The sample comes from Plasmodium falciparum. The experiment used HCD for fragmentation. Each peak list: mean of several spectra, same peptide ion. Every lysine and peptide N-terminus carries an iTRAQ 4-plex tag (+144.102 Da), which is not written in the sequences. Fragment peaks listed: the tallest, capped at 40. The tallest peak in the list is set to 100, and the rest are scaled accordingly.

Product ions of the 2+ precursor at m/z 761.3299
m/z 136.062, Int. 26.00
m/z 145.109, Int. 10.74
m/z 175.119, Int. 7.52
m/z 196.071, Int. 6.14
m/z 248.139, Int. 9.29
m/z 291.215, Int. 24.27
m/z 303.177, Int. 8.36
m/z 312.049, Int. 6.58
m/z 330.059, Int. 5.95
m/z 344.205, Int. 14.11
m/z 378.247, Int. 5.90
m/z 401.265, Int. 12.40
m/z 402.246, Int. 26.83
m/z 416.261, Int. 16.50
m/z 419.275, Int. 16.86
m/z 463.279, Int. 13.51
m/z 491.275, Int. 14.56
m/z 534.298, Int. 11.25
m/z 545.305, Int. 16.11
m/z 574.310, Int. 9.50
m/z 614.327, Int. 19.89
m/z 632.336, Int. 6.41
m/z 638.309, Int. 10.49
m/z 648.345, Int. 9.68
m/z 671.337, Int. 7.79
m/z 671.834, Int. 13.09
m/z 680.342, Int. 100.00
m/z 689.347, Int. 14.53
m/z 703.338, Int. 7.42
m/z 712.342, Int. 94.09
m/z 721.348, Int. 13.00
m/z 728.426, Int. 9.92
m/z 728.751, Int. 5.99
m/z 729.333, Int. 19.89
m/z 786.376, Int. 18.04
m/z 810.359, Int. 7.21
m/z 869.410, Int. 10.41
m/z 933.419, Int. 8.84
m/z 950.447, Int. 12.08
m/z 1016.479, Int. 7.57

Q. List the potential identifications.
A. {"AQFM[+15.9949]GDS[+79.9663]ELAGR": 0.99}

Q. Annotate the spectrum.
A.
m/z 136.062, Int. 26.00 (?)
m/z 145.109, Int. 10.74 (intact tag)
m/z 175.119, Int. 7.52 (y1+)
m/z 196.071, Int. 6.14 (?)
m/z 248.139, Int. 9.29 (?)
m/z 291.215, Int. 24.27 (?)
m/z 303.177, Int. 8.36 (y3+)
m/z 312.049, Int. 6.58 (?)
m/z 330.059, Int. 5.95 (?)
m/z 344.205, Int. 14.11 (b2+)
m/z 378.247, Int. 5.90 (?)
m/z 401.265, Int. 12.40 (?)
m/z 402.246, Int. 26.83 (?)
m/z 416.261, Int. 16.50 (y4+)
m/z 419.275, Int. 16.86 (?)
m/z 463.279, Int. 13.51 (a3+)
m/z 491.275, Int. 14.56 (b3+)
m/z 534.298, Int. 11.25 (?)
m/z 545.305, Int. 16.11 (y5+)
m/z 574.310, Int. 9.50 (b4-CH4SO+)
m/z 614.327, Int. 19.89 (y6-H3PO4+)
m/z 632.336, Int. 6.41 (?)
m/z 638.309, Int. 10.49 (b4+)
m/z 648.345, Int. 9.68 (?)
m/z 671.337, Int. 7.79 (?)
m/z 671.834, Int. 13.09 (?)
m/z 680.342, Int. 100.00 (?)
m/z 689.347, Int. 14.53 (?)
m/z 703.338, Int. 7.42 (?)
m/z 712.342, Int. 94.09 (p-H3PO4++)
m/z 721.348, Int. 13.00 (?)
m/z 728.426, Int. 9.92 (?)
m/z 728.751, Int. 5.99 (?)
m/z 729.333, Int. 19.89 (p-CH4SO++)
m/z 786.376, Int. 18.04 (y8-H3PO4+)
m/z 810.359, Int. 7.21 (b6+)
m/z 869.410, Int. 10.41 (?)
m/z 933.419, Int. 8.84 (y9-H3PO4+)
m/z 950.447, Int. 12.08 (?)
m/z 1016.479, Int. 7.57 (?)

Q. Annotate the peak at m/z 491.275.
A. m/z 491.275 corresponds to b3+, i.e. the first 3 residues (AQF), charge 1+.

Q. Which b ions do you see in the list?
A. b2, b3, b4 and b6.

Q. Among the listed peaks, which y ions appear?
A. y1, y3, y4 and y5.